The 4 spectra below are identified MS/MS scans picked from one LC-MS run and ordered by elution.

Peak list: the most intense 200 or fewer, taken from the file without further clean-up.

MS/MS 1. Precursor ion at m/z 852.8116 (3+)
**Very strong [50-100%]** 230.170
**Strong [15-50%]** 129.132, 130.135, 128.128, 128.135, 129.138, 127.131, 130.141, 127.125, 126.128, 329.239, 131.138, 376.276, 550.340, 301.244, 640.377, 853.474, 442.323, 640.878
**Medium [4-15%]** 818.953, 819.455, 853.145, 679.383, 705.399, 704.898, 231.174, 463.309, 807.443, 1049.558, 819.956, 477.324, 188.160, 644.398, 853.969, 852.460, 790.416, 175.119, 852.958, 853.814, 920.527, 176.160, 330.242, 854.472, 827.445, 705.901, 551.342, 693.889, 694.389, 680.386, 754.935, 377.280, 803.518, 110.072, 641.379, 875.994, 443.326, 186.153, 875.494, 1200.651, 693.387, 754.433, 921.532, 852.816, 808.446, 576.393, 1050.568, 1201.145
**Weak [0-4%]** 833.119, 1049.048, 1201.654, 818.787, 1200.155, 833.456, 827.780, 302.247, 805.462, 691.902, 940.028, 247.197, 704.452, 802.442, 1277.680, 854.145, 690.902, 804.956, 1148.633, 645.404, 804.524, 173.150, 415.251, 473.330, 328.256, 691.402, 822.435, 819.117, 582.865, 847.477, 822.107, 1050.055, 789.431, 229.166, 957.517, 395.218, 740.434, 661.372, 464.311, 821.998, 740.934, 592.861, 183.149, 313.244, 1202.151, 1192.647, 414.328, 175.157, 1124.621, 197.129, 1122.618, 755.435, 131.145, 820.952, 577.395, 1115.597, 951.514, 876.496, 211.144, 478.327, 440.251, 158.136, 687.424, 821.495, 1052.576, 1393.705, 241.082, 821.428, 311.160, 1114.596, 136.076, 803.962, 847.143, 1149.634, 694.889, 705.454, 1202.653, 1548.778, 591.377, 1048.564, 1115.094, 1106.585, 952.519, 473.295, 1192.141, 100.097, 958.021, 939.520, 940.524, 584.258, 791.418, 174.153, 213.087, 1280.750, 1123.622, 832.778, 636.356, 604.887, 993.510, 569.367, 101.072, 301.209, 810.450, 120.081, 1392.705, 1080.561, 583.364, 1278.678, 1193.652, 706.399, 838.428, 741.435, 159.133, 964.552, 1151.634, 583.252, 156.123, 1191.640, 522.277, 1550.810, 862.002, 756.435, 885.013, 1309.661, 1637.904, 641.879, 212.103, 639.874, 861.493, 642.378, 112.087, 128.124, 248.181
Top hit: (+229.16)-VLW(+15.99)YK(+229.16)DEVEIQESSK(+229.16) (0.90)
Mass error: +1.5 ppm
Intensity explained: 72%
Organism: Mus musculus
Neutral mass: 2555.413 Da
Order not shown by the fragments: Y4-K5
Assigned peaks:
| m/z | ion |
|---|---|
| 101.072 | Imm-Q |
| 126.128 | reporter ion |
| 127.125 | reporter ion |
| 127.131 | reporter ion |
| 128.124 | reporter ion |
| 128.128 | reporter ion |
| 128.135 | reporter ion |
| 129.132 | reporter ion |
| 129.138 | reporter ion |
| 130.135 | reporter ion |
| 130.141 | reporter ion |
| 131.138 | reporter ion |
| 131.145 | reporter ion |
| 136.076 | Imm-Y |
| 230.170 | cleaved tag |
| 231.174 | cleaved tag isotope |
| 301.244 | a1+ |
| 302.247 | a1+ isotope |
| 329.239 | b1+ |
| 330.242 | b1+ isotope |
| 376.276 | y1+ |
| 377.280 | y1+ isotope |
| 395.218 | y5-H2O++ |
| 414.328 | a2+ |
| 442.323 | b2+ |
| 443.326 | b2+ isotope |
| 463.309 | y2+ |
| 464.311 | y2+ isotope |
| 473.295 | internal K(+229.16)D |
| 550.340 | y3+ |
| 551.342 | y3+ isotope |
| 582.865 | b5++ |
| 583.364 | b5++ isotope |
| 636.356 | internal YK(+229.16)D |
| 640.377 | b6++ |
| 640.878 | b6++ isotope |
| 641.379 | b6++ 2nd isotope |
| 641.879 | b6++ 3rd isotope |
| 644.398 | b3+ |
| 645.404 | b3+ isotope |
| 661.372 | y4-H2O+ |
| 679.383 | y4+ |
| 680.386 | y4+ isotope |
| 704.898 | b7++ |
| 705.399 | b7++ isotope |
| 705.901 | b7++ 2nd isotope |
| 706.399 | b7++ 3rd isotope |
| 754.433 | b8++ |
| 754.935 | b8++ isotope |
| 755.435 | b8++ 2nd isotope |
| 789.431 | y5-H2O+ |
| 790.416 | y5-NH3+ |
| 791.418 | y5-NH3+ isotope |
| 807.443 | y5+ |
| 808.446 | y5+ isotope |
| 818.953 | b9++ |
| 819.455 | b9++ isotope |
| 819.956 | b9++ 2nd isotope |
| 838.428 | internal W(+15.99)YK(+229.16)D |
| 847.143 | precursor-NH3+++ |
| 847.477 | precursor-NH3+++ isotope |
| 852.816 | precursor+++ |
| 875.494 | b10++ |
| 875.994 | b10++ isotope |
| 876.496 | b10++ 2nd isotope |
| 920.527 | y6+ |
| 921.532 | y6+ isotope |
| 939.520 | b11++ |
| 940.028 | b11++ isotope |
| 940.524 | b11++ 2nd isotope |
| 1049.048 | y13-H2O++ |
| 1114.596 | y14++ |
| 1115.094 | y14++ isotope |
| 1115.597 | y14++ 2nd isotope |
| 1148.633 | y8+ |
| 1149.634 | y8+ isotope |
| 1277.680 | y9+ |
| 1278.678 | y9+ isotope |
| 1392.705 | y10+ |
| 1393.705 | y10+ isotope |

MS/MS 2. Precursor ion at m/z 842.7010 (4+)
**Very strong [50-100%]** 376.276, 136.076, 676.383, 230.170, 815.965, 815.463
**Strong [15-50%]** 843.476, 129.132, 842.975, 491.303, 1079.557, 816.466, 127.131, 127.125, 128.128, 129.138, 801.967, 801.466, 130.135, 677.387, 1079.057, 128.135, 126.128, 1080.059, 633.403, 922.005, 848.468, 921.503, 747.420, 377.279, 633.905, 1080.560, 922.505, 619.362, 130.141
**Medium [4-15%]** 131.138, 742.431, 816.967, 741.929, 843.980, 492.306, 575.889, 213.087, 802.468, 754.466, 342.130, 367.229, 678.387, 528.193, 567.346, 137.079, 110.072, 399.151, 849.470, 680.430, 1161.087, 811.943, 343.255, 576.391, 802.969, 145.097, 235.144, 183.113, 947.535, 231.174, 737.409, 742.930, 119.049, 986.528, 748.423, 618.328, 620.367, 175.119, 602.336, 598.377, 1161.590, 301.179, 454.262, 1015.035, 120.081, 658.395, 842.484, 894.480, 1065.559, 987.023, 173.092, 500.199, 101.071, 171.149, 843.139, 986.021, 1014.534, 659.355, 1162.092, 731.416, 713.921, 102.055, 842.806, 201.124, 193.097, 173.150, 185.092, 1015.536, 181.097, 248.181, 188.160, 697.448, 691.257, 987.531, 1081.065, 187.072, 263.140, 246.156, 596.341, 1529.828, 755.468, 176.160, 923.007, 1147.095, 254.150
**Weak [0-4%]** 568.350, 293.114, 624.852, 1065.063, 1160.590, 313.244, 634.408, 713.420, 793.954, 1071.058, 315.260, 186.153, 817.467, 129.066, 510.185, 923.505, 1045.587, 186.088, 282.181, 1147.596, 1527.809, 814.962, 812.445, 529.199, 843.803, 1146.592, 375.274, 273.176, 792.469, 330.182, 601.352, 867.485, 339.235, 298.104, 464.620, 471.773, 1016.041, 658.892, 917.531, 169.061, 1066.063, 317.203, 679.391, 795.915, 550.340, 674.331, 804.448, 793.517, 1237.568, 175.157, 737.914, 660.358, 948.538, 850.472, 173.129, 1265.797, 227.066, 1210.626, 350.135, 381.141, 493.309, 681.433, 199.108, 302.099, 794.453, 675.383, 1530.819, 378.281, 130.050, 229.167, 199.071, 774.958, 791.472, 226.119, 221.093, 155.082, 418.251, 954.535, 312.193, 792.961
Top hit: (+229.16)-HSLIIK(+229.16)DC(+57.02)GFPDEGEYVVTAGQDK(+229.16) isolated at M+2 (0.99)
Intensity explained: 76%
Organism: Mus musculus
Neutral mass: 3366.775 Da (M+2 peak)
Order not shown by the fragments: P11-D12
Assigned peaks:
| m/z | ion |
|---|---|
| 101.071 | Imm-Q |
| 102.055 | Imm-E |
| 110.072 | Imm-H |
| 120.081 | Imm-F |
| 126.128 | reporter ion |
| 127.125 | reporter ion |
| 127.131 | reporter ion |
| 128.128 | reporter ion |
| 128.135 | reporter ion |
| 129.066 | internal AG |
| 129.132 | reporter ion |
| 129.138 | reporter ion |
| 130.135 | reporter ion |
| 130.141 | reporter ion |
| 131.138 | reporter ion |
| 136.076 | Imm-Y |
| 137.079 | Imm-Y isotope |
| 145.097 | internal TA-CO |
| 155.082 | internal TA-H2O |
| 169.061 | internal EG-H2O |
| 173.092 | internal TA |
| 173.129 | internal SL-CO |
| 183.113 | internal SL-H2O |
| 185.092 | internal PD-CO |
| 186.088 | internal GQ |
| 187.072 | internal EG |
| 201.124 | internal SL |
| 213.087 | internal PD |
| 230.170 | cleaved tag |
| 231.174 | cleaved tag isotope |
| 235.144 | internal YV-CO |
| 246.156 | y2++ |
| 263.140 | internal YV |
| 293.114 | internal EY |
| 301.179 | y3-H2O++ |
| 302.099 | internal DEG |
| 330.182 | y4-NH3++ |
| 339.235 | a1+ |
| 342.130 | internal PDE |
| 350.135 | internal GEY |
| 367.229 | b1+ |
| 376.276 | y1+ |
| 377.279 | y1+ isotope |
| 378.281 | y1+ 2nd isotope |
| 399.151 | internal PDEG |
| 454.262 | b2+ |
| 491.303 | y2+ |
| 492.306 | y2+ isotope |
| 493.309 | y2+ 2nd isotope |
| 528.193 | internal PDEGE |
| 529.199 | internal PDEGE isotope |
| 567.346 | b3+ |
| 568.350 | b3+ isotope |
| 575.889 | b6++ |
| 576.391 | b6++ isotope |
| 601.352 | y3-H2O+ |
| 602.336 | y3-NH3+ |
| 619.362 | y3+ |
| 620.367 | y3+ isotope |
| 633.403 | b7++ |
| 633.905 | b7++ isotope |
| 634.408 | b7++ 2nd isotope |
| 659.355 | y4-NH3+ |
| 660.358 | y4-NH3+ isotope |
| 676.383 | y4+ |
| 677.387 | y4+ isotope |
| 678.387 | y4+ 2nd isotope |
| 679.391 | y4+ 3rd isotope |
| 680.430 | b4+ |
| 681.433 | b4+ isotope |
| 691.257 | internal PDEGEY |
| 713.420 | b8++ |
| 713.921 | b8++ isotope |
| 741.929 | b9++ |
| 742.431 | b9++ isotope |
| 742.930 | b9++ 2nd isotope |
| 747.420 | y5+ |
| 748.423 | y5+ isotope |
| 793.517 | b5+ |
| 815.463 | b10++ |
| 815.965 | b10++ isotope |
| 816.466 | b10++ 2nd isotope |
| 816.967 | b10++ 3rd isotope |
| 848.468 | y6+ |
| 849.470 | y6+ isotope |
| 850.472 | y6+ 2nd isotope |
| 921.503 | b12++ |
| 922.005 | b12++ isotope |
| 922.505 | b12++ 2nd isotope |
| 923.007 | b12++ 3rd isotope |
| 947.535 | y7+ |
| 948.538 | y7+ isotope |
| 986.021 | b13++ |
| 986.528 | b13++ isotope |
| 987.023 | b13++ 2nd isotope |
| 987.531 | b13++ 3rd isotope |
| 1014.534 | b14++ |
| 1015.035 | b14++ isotope |
| 1015.536 | b14++ 2nd isotope |
| 1016.041 | b14++ 3rd isotope |
| 1079.057 | b15++ |
| 1079.557 | b15++ isotope |
| 1080.059 | b15++ 2nd isotope |
| 1080.560 | b15++ 3rd isotope |
| 1160.590 | b16++ |
| 1161.087 | b16++ isotope |
| 1161.590 | b16++ 2nd isotope |
| 1162.092 | b16++ 3rd isotope |
| 1265.797 | b7+ |

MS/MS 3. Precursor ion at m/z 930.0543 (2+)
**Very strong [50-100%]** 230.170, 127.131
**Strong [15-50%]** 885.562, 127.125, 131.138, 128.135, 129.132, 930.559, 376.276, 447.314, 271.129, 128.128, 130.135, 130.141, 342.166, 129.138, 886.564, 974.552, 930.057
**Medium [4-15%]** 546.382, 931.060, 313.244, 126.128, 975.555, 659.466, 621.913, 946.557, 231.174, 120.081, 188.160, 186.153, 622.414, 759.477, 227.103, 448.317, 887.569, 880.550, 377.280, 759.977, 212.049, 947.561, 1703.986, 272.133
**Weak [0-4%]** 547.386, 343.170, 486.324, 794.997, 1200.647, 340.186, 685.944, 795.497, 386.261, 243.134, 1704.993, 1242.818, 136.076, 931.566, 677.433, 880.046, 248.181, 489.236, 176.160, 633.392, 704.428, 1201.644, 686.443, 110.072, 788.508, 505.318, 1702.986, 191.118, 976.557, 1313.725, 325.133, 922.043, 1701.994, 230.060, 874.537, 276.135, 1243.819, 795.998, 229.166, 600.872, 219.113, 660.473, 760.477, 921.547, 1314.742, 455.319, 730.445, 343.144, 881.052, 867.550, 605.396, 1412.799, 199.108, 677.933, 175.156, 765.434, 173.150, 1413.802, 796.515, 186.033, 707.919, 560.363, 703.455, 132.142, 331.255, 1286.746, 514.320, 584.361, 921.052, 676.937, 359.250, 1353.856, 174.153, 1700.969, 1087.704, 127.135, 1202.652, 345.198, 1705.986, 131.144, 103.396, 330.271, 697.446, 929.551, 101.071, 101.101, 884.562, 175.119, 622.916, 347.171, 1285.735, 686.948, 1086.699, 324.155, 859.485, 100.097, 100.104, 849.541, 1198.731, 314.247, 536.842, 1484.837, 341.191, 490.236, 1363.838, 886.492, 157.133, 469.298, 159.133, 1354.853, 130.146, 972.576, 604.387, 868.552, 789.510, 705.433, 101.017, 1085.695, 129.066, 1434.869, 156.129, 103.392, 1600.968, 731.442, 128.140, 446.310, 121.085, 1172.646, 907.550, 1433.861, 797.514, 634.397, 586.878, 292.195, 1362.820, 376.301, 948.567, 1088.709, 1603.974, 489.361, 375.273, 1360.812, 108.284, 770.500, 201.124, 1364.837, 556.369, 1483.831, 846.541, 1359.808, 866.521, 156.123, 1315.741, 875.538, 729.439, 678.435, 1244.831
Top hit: (+229.16)-GIAFQK(+100.02)PEIVAK(+229.16) (0.90)
Mass error: -1.6 ppm
Intensity explained: 71%
Organism: Mus musculus
Neutral mass: 1858.094 Da
Order not shown by the fragments: G1-K6
Assigned peaks:
| m/z | ion |
|---|---|
| 101.071 | Imm-Q |
| 120.081 | Imm-F |
| 121.085 | Imm-F isotope |
| 126.128 | reporter ion |
| 127.125 | reporter ion |
| 127.131 | reporter ion |
| 127.135 | reporter ion |
| 128.128 | reporter ion |
| 128.135 | reporter ion |
| 128.140 | reporter ion |
| 129.132 | reporter ion |
| 129.138 | reporter ion |
| 130.135 | reporter ion |
| 130.141 | reporter ion |
| 130.146 | reporter ion |
| 131.138 | reporter ion |
| 131.144 | reporter ion |
| 132.142 | reporter ion isotope |
| 230.170 | cleaved tag |
| 231.174 | cleaved tag isotope |
| 340.186 | internal PEI |
| 341.191 | internal PEI isotope |
| 347.171 | internal AFQ |
| 359.250 | y1-NH3+ |
| 376.276 | y1+ |
| 377.280 | y1+ isotope |
| 447.314 | y2+ |
| 448.317 | y2+ isotope |
| 546.382 | y3+ |
| 547.386 | y3+ isotope |
| 659.466 | y4+ |
| 660.473 | y4+ isotope |
| 770.500 | y5-H2O+ |
| 788.508 | y5+ |
| 789.510 | y5+ isotope |
| 867.550 | y6-H2O+ |
| 868.552 | y6-H2O+ isotope |
| 885.562 | y6+ |
| 886.564 | y6+ isotope |
| 887.569 | y6+ 2nd isotope |
| 921.052 | precursor-H2O++ |
| 921.547 | precursor-NH3++ |
| 922.043 | precursor-NH3++ isotope |
| 930.057 | precursor++ |
| 930.559 | precursor++ isotope |
| 931.060 | precursor++ 2nd isotope |
| 931.566 | precursor++ 3rd isotope |
| 946.557 | a6+ |
| 947.561 | a6+ isotope |
| 948.567 | a6+ 2nd isotope |
| 974.552 | b6+ |
| 975.555 | b6+ isotope |
| 976.557 | b6+ 2nd isotope |
| 1172.646 | a8+ |
| 1200.647 | b8+ |
| 1201.644 | b8+ isotope |
| 1202.652 | b8+ 2nd isotope |
| 1285.735 | a9+ |
| 1286.746 | a9+ isotope |
| 1313.725 | b9+ |
| 1412.799 | b10+ |
| 1413.802 | b10+ isotope |
| 1483.831 | b11+ |

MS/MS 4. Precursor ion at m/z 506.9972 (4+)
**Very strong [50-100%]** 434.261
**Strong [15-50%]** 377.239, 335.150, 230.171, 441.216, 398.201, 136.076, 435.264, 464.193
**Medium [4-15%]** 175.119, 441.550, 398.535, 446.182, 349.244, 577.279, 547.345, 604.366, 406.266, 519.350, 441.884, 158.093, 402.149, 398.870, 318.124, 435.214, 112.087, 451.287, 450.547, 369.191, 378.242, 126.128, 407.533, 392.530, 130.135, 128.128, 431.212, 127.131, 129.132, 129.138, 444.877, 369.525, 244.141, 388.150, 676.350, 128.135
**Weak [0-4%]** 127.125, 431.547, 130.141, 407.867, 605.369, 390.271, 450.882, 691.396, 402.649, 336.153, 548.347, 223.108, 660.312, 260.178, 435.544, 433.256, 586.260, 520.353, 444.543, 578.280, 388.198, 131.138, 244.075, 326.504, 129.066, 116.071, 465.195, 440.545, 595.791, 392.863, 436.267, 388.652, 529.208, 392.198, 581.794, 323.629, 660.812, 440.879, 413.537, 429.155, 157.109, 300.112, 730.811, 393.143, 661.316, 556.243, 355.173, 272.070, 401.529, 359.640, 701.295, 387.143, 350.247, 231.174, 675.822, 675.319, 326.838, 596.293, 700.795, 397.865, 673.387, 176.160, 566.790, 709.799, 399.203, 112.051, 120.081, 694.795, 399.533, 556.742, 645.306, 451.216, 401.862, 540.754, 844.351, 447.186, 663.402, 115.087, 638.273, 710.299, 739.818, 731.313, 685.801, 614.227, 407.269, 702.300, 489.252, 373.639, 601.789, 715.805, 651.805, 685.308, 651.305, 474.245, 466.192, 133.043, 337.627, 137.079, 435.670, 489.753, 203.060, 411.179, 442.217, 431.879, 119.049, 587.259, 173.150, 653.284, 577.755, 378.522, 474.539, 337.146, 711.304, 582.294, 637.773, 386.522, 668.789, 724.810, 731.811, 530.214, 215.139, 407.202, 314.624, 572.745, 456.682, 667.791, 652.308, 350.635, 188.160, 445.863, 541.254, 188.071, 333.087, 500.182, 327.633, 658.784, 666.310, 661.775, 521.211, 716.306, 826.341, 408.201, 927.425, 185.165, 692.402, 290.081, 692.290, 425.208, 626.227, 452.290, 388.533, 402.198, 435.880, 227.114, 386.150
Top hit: (+229.16)-FGIGSYLQSEVIEC(+57.02)R plus a calcium ion in place of two protons (+37.947 Da), site not determined (0.90)
Organism: Mus musculus
Neutral mass: 2023.960 Da
Assigned peaks:
| m/z | ion |
|---|---|
| 112.087 | Imm-R-NH3 |
| 120.081 | Imm-F |
| 126.128 | reporter ion |
| 127.125 | reporter ion |
| 127.131 | reporter ion |
| 128.128 | reporter ion |
| 128.135 | reporter ion |
| 129.132 | reporter ion |
| 129.138 | reporter ion |
| 130.135 | reporter ion |
| 130.141 | reporter ion |
| 131.138 | reporter ion |
| 133.043 | Imm-C(cam) |
| 136.076 | Imm-Y |
| 137.079 | Imm-Y isotope |
| 157.109 | y1-H2O+ |
| 158.093 | y1-NH3+ |
| 175.119 | y1+ |
| 230.171 | cleaved tag |
| 231.174 | cleaved tag isotope |
| 272.070 | internal EC(+57.02)-H2O |
| 290.081 | internal EC(+57.02) |
| 318.124 | y2-NH3+ |
| 335.150 | y2+ |
| 336.153 | y2+ isotope |
| 349.244 | a1+ |
| 350.247 | a1+ isotope |
| 377.239 | b1+ |
| 378.242 | b1+ isotope |
| 406.266 | a2+ |
| 407.269 | a2+ isotope |
| 434.261 | b2+ |
| 435.264 | b2+ isotope |
| 446.182 | y3-H2O+ |
| 447.186 | y3-H2O+ isotope |
| 456.682 | y7-H2O++ |
| 464.193 | y3+ |
| 465.195 | y3+ isotope |
| 519.350 | a3+ |
| 520.353 | a3+ isotope |
| 547.345 | b3+ |
| 548.347 | b3+ isotope |
| 577.279 | y4+ |
| 578.280 | y4+ isotope |
| 586.260 | y9++ |
| 604.366 | b4+ |
| 605.369 | b4+ isotope |
| 658.784 | y10-H2O++ |
| 663.402 | a5+ |
| 667.791 | y10++ |
| 673.387 | b5-H2O+ |
| 676.350 | y5+ |
| 691.396 | b5+ |
| 692.402 | b5+ isotope |
| 730.811 | y12-H2O++ |
| 731.313 | y12-H2O++ isotope |
| 731.811 | y12-H2O++ 2nd isotope |
| 739.818 | y12++ |

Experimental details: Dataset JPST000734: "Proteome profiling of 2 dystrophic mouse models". This sample is of Mus musculus origin. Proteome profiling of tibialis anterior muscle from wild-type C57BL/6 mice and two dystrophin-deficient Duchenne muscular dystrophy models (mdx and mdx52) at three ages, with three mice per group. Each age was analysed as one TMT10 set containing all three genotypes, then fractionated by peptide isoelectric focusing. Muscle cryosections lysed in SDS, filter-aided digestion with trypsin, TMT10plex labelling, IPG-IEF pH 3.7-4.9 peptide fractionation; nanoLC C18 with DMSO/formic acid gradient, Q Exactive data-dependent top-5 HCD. Recorded for this sample: strain: C57BL/6 background; material: tibialis anterior muscle; health: mixed: healthy and Duchenne muscular dystrophy models; time: 16 weeks of age; multiplexed genotypes: wild type, mdx, mdx52 (3 mice each); fraction: IEF fraction 50. Proteolytic enzyme: trypsin. These are HCD spectra acquired on Q Exactive.